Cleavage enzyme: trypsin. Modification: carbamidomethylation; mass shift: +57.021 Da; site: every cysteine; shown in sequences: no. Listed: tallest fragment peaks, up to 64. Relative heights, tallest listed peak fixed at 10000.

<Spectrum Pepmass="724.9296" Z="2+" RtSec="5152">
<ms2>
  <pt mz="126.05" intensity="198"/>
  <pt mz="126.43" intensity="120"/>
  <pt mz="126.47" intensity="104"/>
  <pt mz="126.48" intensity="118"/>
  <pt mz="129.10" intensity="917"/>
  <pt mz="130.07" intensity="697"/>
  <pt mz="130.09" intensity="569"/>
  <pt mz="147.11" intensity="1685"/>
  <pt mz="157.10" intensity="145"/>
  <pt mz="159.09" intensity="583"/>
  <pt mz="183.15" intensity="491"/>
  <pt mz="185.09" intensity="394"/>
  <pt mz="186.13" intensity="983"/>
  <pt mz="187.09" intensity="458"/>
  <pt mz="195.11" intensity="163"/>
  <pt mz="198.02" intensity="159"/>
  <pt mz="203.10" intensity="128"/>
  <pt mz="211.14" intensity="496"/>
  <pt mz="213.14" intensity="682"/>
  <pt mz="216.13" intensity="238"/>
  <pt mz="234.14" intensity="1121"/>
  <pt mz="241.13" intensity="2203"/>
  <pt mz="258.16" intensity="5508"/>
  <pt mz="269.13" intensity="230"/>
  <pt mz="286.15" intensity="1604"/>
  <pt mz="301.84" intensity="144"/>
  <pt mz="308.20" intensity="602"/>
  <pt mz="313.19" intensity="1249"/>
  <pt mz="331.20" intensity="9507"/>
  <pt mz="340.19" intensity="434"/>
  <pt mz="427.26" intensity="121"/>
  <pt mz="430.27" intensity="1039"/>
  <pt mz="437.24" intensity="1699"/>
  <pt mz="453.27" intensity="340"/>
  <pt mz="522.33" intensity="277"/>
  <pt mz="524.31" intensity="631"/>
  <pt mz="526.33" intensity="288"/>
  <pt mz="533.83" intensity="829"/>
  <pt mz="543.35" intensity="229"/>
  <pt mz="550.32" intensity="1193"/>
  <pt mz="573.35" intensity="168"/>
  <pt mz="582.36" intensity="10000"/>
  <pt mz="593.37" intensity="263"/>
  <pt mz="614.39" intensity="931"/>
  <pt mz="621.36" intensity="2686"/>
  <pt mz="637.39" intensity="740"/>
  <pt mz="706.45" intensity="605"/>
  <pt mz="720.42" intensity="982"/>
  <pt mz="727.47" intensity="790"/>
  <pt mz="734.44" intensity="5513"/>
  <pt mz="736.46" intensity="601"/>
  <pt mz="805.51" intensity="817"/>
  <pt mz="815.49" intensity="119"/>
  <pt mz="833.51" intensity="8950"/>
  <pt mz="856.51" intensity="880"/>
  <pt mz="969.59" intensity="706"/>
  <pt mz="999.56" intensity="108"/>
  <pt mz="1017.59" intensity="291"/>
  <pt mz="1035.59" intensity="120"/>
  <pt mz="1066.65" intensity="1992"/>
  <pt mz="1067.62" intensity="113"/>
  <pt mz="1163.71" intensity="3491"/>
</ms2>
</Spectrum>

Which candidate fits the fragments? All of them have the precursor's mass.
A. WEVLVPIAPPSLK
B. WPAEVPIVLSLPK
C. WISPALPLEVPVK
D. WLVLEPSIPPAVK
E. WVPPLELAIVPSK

Answer: E

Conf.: almost certain, 99%
Peak identities: y11 2+ 582.36 | y3 331.20 | a2 258.16 | y11 1163.71 | internal-PPLELA 621.36 | y10 1066.65 | internal-PPLE 437.24 | y1 147.11 | b2 286.15 | y3-H2O 313.19 | internal-PPLEL 550.32 | y2 234.14 | y4 430.27 | y6 614.39 | y1-H2O 129.10 | y8 856.51 | y10 2+ 533.83 | y7 727.47 | internal-PLELAI 637.39 | y9 969.59 | internal-PLELA 524.31 | internal-PPL 308.20 | imm W 159.09 | y1-NH3 130.09 | internal-PL 211.14 | internal-PL-CO 183.15 | internal-PLE 340.19 | internal-PS 185.09 | internal-PLEL 453.27 | y5-NH3 526.33 | y2-H2O 216.13 | y5 543.35 | y11-H2O 2+ 573.35 | internal-PP 195.11 | internal-PS-CO 157.10 | internal-LELA 427.26